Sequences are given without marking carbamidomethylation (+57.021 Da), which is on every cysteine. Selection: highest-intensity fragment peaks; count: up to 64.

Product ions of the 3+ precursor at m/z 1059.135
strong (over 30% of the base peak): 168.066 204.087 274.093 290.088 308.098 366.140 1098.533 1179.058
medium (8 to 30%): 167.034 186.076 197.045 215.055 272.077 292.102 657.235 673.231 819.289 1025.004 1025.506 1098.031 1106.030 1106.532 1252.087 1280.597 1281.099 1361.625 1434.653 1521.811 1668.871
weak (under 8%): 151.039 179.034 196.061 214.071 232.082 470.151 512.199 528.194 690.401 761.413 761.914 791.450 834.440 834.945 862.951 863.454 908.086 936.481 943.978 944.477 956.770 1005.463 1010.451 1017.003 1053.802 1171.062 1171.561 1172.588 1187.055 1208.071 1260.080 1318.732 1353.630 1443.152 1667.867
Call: KWNVTSLETLK with an N-glycan of about 1857 Da, composition not settled - highly likely
Fragment annotation:
  204.087 HexNAc oxonium
  366.140 HexHexNAc oxonium
  168.066 HexNAc-2H2O oxonium
  274.093 NeuAc-H2O oxonium
  186.076 HexNAc-H2O oxonium
  1025.506 Y4(2+)+i
  1106.532 Y5(2+)+i
  292.102 NeuAc oxonium
  1521.811 Y1
  1025.004 Y4(2+)
  1106.030 Y5(2+)
  1668.871 Y1+Fuc+i
  657.235 HexHexNAcNeuAc oxonium
  1667.867 Y1+Fuc
  1318.732 Y0
  944.477 Y3(2+)+i
  863.454 Y2(2+)+i
  761.914 Y1(2+)+i
  512.199 HexHexNAcFuc oxonium
  761.413 Y1(2+)
  528.194 Hex2HexNAc oxonium
  862.951 Y2(2+)
  943.978 Y3(2+)
  791.450 y7
  834.945 Y1+Fuc(2+)+i
  834.440 Y1+Fuc(2+)
  690.401 y6

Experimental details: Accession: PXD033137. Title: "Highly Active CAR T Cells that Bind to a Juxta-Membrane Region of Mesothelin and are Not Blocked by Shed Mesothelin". This one is from Homo sapiens. The sample: extract: anti-MSLN affinity-purified shed MSLN, trypsin digest; fraction: fraction 4. The digest was prepared with trypsin. Note that the instrument was Orbitrap Fusion.